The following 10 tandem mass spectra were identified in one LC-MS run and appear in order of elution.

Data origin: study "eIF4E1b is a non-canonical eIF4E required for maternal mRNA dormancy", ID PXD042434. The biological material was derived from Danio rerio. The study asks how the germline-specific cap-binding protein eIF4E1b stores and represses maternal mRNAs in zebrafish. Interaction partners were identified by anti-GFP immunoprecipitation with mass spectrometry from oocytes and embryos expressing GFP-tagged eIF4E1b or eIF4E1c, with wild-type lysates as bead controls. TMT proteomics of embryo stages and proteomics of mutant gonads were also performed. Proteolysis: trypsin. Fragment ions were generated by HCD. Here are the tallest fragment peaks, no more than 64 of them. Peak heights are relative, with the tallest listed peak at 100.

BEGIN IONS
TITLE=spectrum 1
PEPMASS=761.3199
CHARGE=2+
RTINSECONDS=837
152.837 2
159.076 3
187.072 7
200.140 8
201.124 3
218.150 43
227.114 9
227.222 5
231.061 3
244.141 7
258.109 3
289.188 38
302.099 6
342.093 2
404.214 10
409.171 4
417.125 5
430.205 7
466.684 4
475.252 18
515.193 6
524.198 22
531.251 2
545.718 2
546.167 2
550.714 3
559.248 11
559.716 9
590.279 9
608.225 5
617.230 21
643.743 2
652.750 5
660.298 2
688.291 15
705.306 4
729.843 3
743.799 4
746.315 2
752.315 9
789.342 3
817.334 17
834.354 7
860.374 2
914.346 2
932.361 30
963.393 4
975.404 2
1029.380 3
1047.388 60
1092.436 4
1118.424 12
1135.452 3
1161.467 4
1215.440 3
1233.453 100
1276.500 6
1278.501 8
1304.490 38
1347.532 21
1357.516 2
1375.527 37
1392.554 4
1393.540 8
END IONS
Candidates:
1. SRGEEEEDDADAAK [0.99]
Molecular formula: C58H92N18O30
Calculated monoisotopic mass: 1520.6227 Da
Matched intensity: 94%
Protein match: Eukaryotic translation initiation factor 4 gamma 1a (eif4g1a, A1L1W1)
Peak assignments: 1233.453 b11; 1047.388 b9; 218.150 y2; 289.188 y3; 1304.490 b12; 1375.527 b13; 932.361 b8; 524.198 b9(2+); 617.230 b11(2+); 1347.532 a13; 475.252 y5; 817.334 b7; 688.291 b6; 1118.424 b10; 559.248 b5; 404.214 y4; 227.114 b2-17; 559.716 b10(2+); 752.315 parent-18(2+); 590.279 y6; 200.140 y2-18; 1278.501 y12; 430.205 b4; 187.072 internal GE; 244.141 b2; 834.354 y8; 515.193 b9-18(2+); 302.099 internal DDA; 1276.500 a12; 608.225 b11-18(2+); 652.750 b12(2+); 417.125 internal DDAD; 466.684 b8(2+); 1092.436 y10; 409.171 b7(2+); 705.306 y7; 963.393 y9; 258.109 internal ADA; 1029.380 b9-18; 550.714 b10-18(2+); 231.061 internal DD; 159.076 internal GE-28; 1215.440 b11-18; 789.342 a7; 201.124 y2-17; 914.346 b8-18; 660.298 a6; 531.251 a5; 643.743 b12-18(2+); 1357.516 b13-18

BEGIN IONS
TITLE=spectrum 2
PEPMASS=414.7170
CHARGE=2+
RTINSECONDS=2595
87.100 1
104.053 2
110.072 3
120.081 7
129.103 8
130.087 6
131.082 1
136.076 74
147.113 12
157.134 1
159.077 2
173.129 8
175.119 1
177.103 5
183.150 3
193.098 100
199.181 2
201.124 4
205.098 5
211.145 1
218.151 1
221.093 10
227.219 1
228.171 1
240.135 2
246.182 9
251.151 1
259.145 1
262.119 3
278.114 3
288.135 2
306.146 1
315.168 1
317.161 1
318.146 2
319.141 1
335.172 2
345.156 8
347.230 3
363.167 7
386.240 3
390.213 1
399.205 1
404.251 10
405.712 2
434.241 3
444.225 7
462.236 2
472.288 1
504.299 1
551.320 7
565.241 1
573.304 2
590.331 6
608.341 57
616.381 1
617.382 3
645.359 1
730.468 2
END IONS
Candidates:
1. GYGFGTVK [0.99]
Molecular formula: C39H57N9O11
Calculated monoisotopic mass: 827.4178 Da
Matched intensity: 85%
Protein match: Non-selective voltage-gated ion channel VDAC3 (vdac3, B0R197)
Peak assignments: 193.098 a2; 136.076 imm(Y); 608.341 y6; 147.113 y1; 404.251 y4; 221.093 b2; 246.182 y2; 173.129 internal TV-28; 129.103 y1-18; 120.081 imm(F); 363.167 internal GFGT; 551.320 y5; 130.087 y1-17; 590.331 y6-18; 177.103 internal GF-28; 205.098 internal GF; 201.124 internal TV; 386.240 y4-18; 347.230 y3; 262.119 internal GFG; 278.114 b3; 405.712 parent-18(2+); 288.135 internal FGT-18; 159.077 internal GT; 131.082 internal GT-28; 228.171 y2-18; 565.241 b6-18; 306.146 internal FGT

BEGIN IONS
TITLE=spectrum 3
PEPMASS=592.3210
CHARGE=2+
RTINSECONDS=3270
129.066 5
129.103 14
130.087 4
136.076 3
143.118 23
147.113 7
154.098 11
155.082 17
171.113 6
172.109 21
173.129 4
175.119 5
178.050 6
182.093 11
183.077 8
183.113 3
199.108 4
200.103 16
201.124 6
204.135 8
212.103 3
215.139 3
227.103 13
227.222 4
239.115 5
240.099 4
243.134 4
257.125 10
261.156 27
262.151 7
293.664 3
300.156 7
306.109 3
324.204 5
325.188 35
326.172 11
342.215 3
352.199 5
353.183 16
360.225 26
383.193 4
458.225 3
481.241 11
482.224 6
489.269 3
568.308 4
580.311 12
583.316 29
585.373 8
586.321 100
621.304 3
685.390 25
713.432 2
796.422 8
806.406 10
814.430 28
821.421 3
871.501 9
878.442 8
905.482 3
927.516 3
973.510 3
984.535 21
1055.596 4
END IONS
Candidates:
1. QAGIEVPEVGGK [0.99]
Molecular formula: C51H86N14O18
Calculated monoisotopic mass: 1182.6245 Da
Matched intensity: 78%
Protein match: Endoplasmic reticulum transmembrane protein (bcap31, Q7ZUJ4)
Peak assignments: 586.321 y6; 583.316 parent-18(2+); 814.430 y8; 261.156 y3; 360.225 y4; 685.390 y7; 143.118 internal GI-28; 172.109 a2; 984.535 y10; 200.103 b2; 353.183 b4-17; 129.103 y1-18; 227.103 internal PE; 580.311 b6-18; 182.093 b2-18; 481.241 b5-18; 326.172 internal EVP; 257.125 b3; 806.406 b8-18; 796.422 y8-18; 204.135 y2; 183.077 b2-17; 147.113 y1; 300.156 internal GIE; 482.224 b5-17; 171.113 internal GI; 239.115 b3-18; 352.199 b4-18; 129.066 internal AG; 240.099 b3-17; 383.193 internal PEVG; 568.308 y6-18; 243.134 internal IE; 130.087 y1-17; 199.108 internal PE-28; 489.269 y5; 927.516 y9; 342.215 y4-18; 293.664 y6(2+); 215.139 internal IE-28; 905.482 b9-18

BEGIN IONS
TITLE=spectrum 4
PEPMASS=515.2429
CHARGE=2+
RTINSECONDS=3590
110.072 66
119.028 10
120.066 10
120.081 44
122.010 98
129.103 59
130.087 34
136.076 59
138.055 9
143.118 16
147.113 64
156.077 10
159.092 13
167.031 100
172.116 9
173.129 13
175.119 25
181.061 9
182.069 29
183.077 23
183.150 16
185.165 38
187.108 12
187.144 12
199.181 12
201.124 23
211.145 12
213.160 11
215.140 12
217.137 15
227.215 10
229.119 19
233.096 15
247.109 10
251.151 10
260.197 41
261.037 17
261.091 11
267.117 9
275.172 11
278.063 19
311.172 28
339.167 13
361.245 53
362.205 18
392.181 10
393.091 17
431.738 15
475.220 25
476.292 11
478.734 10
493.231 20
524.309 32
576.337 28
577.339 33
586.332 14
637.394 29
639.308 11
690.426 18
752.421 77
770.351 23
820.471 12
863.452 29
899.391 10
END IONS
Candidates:
1. C[+45.9877]QDLYTLK [0.90]
Protein match: Complement component receptor 1-like protein (rca2.2, A0A8N7TE76)
Peak assignments: 122.010 a1; 752.421 y6; 147.113 y1; 136.076 imm(Y); 129.103 y1-18; 361.245 y3; 260.197 y2; 130.087 y1-17; 524.309 y4; 637.394 y5; 863.452 y7-17; 493.231 internal DLYT; 278.063 b2; 261.037 b2-17; 393.091 b3; 431.738 y7-18(2+); 392.181 internal DLY

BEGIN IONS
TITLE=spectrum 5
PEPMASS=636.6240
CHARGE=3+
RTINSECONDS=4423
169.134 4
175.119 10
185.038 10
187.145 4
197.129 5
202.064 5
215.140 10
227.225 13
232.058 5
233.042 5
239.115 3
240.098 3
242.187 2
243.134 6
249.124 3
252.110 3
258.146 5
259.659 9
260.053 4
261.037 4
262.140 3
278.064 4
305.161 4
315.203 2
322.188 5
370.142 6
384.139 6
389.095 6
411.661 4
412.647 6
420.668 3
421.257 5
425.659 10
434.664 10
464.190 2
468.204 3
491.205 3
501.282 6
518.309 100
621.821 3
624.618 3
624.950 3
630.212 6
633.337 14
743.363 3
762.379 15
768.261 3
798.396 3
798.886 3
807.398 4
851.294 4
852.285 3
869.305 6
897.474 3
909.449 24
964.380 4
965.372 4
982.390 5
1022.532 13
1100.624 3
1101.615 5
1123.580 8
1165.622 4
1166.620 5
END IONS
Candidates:
1. QC[+45.9877]QQNHTLFEDPVFR [0.90]
Protein match: Calpain-5a (capn5a, A0JMG3)
Peak assignments: 518.309 y4; 909.449 y7; 762.379 y6; 633.337 y5; 1022.532 y8; 434.664 b7-18(2+); 175.119 y1; 215.140 internal TL; 259.659 y4(2+); 1123.580 y9; 869.305 b7-17; 630.212 b5-18; 501.282 y4-17; 384.139 b6-18(2+); 389.095 b3-17; 322.188 y2; 982.390 b8-17; 197.129 internal PV; 421.257 y3; 305.161 y2-17; 169.134 internal PV-28; 278.064 b2; 261.037 b2-17; 260.053 b2-18; 187.145 internal TL-28; 807.398 y13-17(2+); 252.110 internal NH; 743.363 y12-17(2+); 621.821 y10-18(2+); 239.115 internal HT; 491.205 b8-18(2+); 768.261 b6-17

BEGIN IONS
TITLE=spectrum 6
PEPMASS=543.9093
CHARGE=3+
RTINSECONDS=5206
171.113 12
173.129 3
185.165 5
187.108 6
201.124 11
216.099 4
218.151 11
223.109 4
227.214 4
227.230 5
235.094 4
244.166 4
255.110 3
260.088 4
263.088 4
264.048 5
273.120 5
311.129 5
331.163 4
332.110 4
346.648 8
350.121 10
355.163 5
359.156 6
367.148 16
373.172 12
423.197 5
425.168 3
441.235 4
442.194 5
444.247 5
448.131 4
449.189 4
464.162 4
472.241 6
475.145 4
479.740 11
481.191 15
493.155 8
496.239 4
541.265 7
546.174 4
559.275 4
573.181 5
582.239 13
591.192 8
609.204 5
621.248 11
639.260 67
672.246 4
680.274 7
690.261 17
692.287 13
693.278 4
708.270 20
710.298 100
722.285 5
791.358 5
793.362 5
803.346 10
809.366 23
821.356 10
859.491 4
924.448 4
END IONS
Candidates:
1. LGSDVSC[+45.9877]LVAGTNC[+45.9877]AK [0.90]
Protein match: Electron transfer flavoprotein subunit alpha (etfa, Q7ZUS9)
Peak assignments: 710.298 y7; 639.260 y6; 809.366 y8; 708.270 b7; 690.261 b7-18; 367.148 y3; 481.191 y4; 582.239 y5; 692.287 y7-18; 171.113 b2; 373.172 b4; 201.124 y2-17; 218.151 y2; 621.248 y6-18; 821.356 b8; 803.346 b8-18; 350.121 y3-17; 346.648 y7-18(2+); 680.274 a7; 541.265 b6-18; 472.241 b5; 187.108 internal VS; 359.156 internal GSDV; 273.120 internal GTN; 355.163 b4-18; 444.247 a5; 311.129 y6-18(2+); 264.048 internal NC[+45.9877]; 791.358 y8-18; 793.362 a8; 693.278 y7-17; 464.162 y4-17; 216.099 internal TN; 235.094 internal C[+45.9877]L-28; 449.189 internal VSC[+45.9877]L; 260.088 internal GSD; 559.275 b6; 263.088 internal C[+45.9877]L; 255.110 internal GTN-18

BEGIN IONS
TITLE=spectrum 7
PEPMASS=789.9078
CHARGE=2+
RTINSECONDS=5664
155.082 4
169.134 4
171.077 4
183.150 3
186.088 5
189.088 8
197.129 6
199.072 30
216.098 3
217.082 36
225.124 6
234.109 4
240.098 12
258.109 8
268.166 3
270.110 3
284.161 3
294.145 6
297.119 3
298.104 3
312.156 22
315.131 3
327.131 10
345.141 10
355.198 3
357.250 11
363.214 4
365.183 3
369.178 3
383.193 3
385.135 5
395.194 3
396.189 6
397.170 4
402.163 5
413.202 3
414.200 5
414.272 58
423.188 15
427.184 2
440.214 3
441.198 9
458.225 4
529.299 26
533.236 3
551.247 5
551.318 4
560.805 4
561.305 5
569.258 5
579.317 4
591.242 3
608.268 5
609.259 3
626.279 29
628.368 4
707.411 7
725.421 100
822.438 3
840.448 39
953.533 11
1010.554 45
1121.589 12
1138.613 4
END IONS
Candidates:
1. (pyro)-QLSEQGLDPVDGPIK [0.99]
Molecular formula: C69H111N17O25
Calculated monoisotopic mass: 1577.7937 Da
Matched intensity: 91%
Protein match: Double-stranded RNA-binding protein Staufen homolog 2 (stau2, Q7ZW47)
Peak assignments: 725.421 y7; 414.272 y4; 1010.554 y10; 840.448 y8; 217.082 internal SE; 199.072 internal SE-18; 626.279 b6; 529.299 y5; 312.156 b3; 423.188 b4-18; 240.098 internal EQ-18; 1121.589 y11-17; 357.250 y3; 953.533 y9; 345.141 internal SEQ; 327.131 internal SEQ-18; 441.198 b4; 189.088 internal SE-28; 258.109 internal EQ; 707.411 y7-18; 225.124 b2; 197.129 a2; 294.145 b3-18; 186.088 internal QG; 414.200 internal QGLD; 551.247 b5-18; 402.163 internal SEQG; 608.268 b6-18; 561.305 y11-18(2+) M+1; 569.258 b5; 458.225 internal LSEQ; 560.805 y11-18(2+); 1138.613 y11; 628.368 y6; 155.082 internal GP; 579.317 internal PVDGPI; 363.214 y7(2+); 383.193 internal GLDP; 822.438 y8-18; 284.161 a3; 413.202 a4; 315.131 internal EQG; 297.119 internal EQG-18; 369.178 internal PVDG; 270.110 internal DGP; 268.166 internal GPI; 427.184 internal DPVD

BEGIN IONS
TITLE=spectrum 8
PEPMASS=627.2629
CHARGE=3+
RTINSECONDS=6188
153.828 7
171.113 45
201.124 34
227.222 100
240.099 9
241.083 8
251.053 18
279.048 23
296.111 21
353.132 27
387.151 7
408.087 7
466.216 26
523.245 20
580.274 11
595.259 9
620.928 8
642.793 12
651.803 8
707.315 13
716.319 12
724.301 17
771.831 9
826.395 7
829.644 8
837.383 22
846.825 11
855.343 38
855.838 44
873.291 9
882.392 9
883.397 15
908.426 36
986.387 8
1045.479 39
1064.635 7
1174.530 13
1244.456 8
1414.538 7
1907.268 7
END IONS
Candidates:
1. GIC[+45.9877]EEQEHALEELGC[+45.9877]K [0.90]
Protein match: RUN and FYVE domain-containing protein 2 isoform 1 (rufy2, A9JRF1)
Peak assignments: 171.113 b2; 855.838 y14(2+) M+1; 1045.479 y9; 855.343 y14(2+); 908.426 y8; 353.132 y3; 466.216 y4; 279.048 internal C[+45.9877]E; 837.383 y7; 296.111 y2; 523.245 y9(2+); 251.053 internal C[+45.9877]E-28; 724.301 y6; 707.315 y12-18(2+); 1174.530 y10; 716.319 y12(2+); 642.793 y11-18(2+); 846.825 y14-17(2+); 771.831 y13-18(2+); 595.259 y5; 651.803 y11(2+); 408.087 internal C[+45.9877]EE; 387.151 internal EEQ

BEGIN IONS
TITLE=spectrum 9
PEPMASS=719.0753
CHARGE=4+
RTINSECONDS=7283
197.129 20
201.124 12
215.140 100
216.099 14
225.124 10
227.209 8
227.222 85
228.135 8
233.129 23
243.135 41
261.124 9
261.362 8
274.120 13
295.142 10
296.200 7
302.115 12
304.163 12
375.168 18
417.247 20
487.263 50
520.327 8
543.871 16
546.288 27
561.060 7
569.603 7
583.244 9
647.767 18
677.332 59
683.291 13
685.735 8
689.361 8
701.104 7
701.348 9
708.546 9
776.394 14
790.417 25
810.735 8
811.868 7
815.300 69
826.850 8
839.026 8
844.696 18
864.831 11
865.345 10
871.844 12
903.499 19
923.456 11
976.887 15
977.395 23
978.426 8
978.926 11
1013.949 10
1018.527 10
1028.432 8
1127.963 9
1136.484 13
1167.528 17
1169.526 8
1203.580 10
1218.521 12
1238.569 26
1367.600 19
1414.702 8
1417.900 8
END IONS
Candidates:
1. EIVPYNMAHNAEHEAC[+45.9877]DLLMEIER [0.90]
Protein match: 26S proteasome non-ATPase regulatory subunit 2 (psmd2, Q6PHK7)
Peak assignments: 215.140 a2; 677.332 y5; 487.263 internal LLME; 243.135 b2; 546.288 y4; 1238.569 y10; 790.417 y6; 977.395 b17-17(2+); 233.129 internal PY-28; 197.129 internal VP; 417.247 y3; 903.499 y7; 1367.600 y11; 375.168 internal PYN; 844.696 y21(3+); 1167.528 y9; 976.887 b17-18(2+); 1136.484 y19(2+); 304.163 y2; 978.926 y16(2+) M+1; 1013.949 y17(2+); 225.124 b2-18; 1018.527 y8; 261.124 internal PY; 1127.963 y19-17(2+); 1169.526 b10; 978.426 y16(2+)

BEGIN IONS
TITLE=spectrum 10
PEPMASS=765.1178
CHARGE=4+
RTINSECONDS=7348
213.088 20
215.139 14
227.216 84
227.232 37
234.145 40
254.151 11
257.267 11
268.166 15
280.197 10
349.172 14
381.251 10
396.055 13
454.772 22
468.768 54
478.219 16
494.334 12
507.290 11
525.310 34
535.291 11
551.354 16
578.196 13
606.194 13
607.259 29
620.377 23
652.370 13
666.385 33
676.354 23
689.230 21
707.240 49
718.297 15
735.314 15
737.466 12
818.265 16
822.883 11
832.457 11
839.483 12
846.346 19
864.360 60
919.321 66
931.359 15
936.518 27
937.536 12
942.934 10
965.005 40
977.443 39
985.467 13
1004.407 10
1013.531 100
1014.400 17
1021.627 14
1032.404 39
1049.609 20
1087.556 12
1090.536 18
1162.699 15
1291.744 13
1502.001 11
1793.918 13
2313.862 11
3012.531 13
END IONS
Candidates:
1. TPPC[+45.9877]C[+45.9877]LPDIPGVTRPSLQIIEQEEDSK [0.90]
Protein match: Eukaryotic translation initiation factor 4E-binding protein 3 (eif4ebp3, Q5U3D2)
Peak assignments: 1013.531 y18(2+); 919.321 b8; 864.360 y7; 707.240 b6; 234.145 y2; 965.005 y17(2+); 977.443 y8; 1032.404 b9; 607.259 y5; 689.230 b6-18; 213.088 internal PD; 846.346 y7-18; 1090.536 y9; 1014.400 b9-18; 478.219 y4; 735.314 y6; 268.166 a3; 718.297 y6-17; 349.172 y3; 396.055 internal PC[+45.9877]C[+45.9877]; 606.194 internal PPC[+45.9877]C[+45.9877]L; 254.151 internal PGV; 1004.407 a9